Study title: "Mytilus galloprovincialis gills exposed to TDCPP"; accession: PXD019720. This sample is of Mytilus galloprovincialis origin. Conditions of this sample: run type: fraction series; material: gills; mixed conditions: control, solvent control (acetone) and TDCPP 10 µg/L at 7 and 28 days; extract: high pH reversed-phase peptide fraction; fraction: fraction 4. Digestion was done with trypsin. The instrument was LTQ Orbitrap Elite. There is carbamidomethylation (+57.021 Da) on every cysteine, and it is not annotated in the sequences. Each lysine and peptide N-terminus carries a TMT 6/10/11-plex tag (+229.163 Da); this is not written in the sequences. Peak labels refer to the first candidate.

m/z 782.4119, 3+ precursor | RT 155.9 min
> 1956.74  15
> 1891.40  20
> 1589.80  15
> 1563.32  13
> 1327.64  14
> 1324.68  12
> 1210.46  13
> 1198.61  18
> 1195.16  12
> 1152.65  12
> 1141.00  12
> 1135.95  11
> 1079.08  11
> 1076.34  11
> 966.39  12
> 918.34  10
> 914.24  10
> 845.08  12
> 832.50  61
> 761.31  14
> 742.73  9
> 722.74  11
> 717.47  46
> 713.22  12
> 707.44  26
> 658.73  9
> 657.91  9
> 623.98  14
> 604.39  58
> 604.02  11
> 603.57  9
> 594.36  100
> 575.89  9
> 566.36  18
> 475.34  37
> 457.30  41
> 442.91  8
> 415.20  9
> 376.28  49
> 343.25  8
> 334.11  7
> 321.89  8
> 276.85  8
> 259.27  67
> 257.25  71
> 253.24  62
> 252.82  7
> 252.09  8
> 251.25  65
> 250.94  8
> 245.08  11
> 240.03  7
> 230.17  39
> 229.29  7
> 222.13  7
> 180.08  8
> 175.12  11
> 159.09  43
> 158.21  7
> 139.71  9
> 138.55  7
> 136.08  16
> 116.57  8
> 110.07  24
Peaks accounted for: b3 594.36, y5 832.50, y3 604.39, y1 376.28, y4 717.47, Imm-W 159.09, b2 457.30, tag ion 230.17, y2 475.34, b4 707.44, Imm-H 110.07, b9 1198.61, a3 566.36, b10 1327.64, int DE 245.08, int WDI 415.20, b1 343.25, int SMD 334.11
Assignment: LNHLGTSMDEWDIEVK
Assignment confidence: 0.99
Modifications: only the fixed ones | Molecular formula: C98[13C]8H167N23[15N]2O32S | Calculated mass: 2344.2139 Da | Species: Mytilus galloprovincialis